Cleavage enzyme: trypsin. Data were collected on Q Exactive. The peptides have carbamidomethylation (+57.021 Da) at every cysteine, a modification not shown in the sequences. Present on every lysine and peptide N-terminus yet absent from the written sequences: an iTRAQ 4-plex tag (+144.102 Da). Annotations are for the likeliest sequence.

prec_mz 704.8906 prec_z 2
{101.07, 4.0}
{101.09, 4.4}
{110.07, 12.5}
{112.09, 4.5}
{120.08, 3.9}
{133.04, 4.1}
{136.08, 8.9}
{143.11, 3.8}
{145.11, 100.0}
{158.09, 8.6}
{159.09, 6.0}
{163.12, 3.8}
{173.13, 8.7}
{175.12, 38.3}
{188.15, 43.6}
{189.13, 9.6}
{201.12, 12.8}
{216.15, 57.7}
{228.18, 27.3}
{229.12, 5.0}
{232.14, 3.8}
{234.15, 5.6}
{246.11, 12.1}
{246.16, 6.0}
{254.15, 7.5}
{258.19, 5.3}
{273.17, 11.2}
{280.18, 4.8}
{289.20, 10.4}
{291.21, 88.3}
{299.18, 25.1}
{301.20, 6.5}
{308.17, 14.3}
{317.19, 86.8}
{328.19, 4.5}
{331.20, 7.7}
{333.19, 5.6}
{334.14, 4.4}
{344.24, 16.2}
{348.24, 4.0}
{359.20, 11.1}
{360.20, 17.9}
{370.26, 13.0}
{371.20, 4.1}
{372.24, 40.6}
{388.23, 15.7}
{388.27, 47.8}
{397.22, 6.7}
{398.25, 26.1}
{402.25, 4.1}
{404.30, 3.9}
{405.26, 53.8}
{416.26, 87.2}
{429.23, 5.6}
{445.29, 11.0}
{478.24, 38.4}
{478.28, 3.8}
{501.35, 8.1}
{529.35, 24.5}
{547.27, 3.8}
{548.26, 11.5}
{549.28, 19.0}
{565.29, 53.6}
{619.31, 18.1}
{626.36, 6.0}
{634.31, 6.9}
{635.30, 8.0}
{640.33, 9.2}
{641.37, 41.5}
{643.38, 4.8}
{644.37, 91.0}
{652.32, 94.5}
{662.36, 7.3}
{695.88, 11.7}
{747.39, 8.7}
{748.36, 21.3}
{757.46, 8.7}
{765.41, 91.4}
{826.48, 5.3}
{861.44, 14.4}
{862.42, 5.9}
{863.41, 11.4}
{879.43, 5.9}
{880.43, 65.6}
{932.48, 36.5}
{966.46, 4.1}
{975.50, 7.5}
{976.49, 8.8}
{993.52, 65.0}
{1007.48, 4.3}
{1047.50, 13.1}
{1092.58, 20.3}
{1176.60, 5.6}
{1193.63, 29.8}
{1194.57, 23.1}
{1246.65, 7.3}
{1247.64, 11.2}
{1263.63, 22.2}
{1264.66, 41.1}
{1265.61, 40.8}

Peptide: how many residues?
A total of 10 residues.

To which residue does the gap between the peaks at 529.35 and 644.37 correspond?
Here the gap is 115.02, a match for aspartate (D) with its residue mass of 115.03.

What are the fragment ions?
ion	m/z
imm(C(cam))	133.04
tag ion	145.11
TV-CO internal	173.13
a1	188.15
TV internal	201.12
b1	216.15
LD internal	229.12
a2	289.20
y1	291.21
b2-H2O	299.18
b2	317.19
VLD internal	328.19
y2-NH3	388.23
a3	388.27
b3-H2O	398.25
y2	405.26
b3	416.26
TVLD internal	429.23
a4	501.35
b4	529.35
y3-NH3	548.26
y3	565.29
b5-H2O	626.36
y4-H2O	634.31
y4-NH3	635.30
b5	644.37
y4	652.32
prec-H2O 2+	695.88
y5-H2O	747.39
b6	757.46
y5	765.41
b7-H2O	826.48
y6-H2O	862.42
y6-NH3	863.41
y6	880.43
y7-H2O	975.50
y7-NH3	976.49
y7	993.52
y8	1092.58
y9-NH3	1176.60
y9	1193.63

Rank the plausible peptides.
ATVLDLSCNK
Confidence: 99%

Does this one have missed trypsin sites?
There are none.

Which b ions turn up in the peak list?
b1, b2, b3, b4, b5 and b6.

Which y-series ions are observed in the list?
y1, y2, y3, y4, y5, y6, y7, y8 and y9.

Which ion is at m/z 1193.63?
The signal at m/z 1193.63 is annotated y9: the last 9 residues (TVLDLSCNK), charge 1+.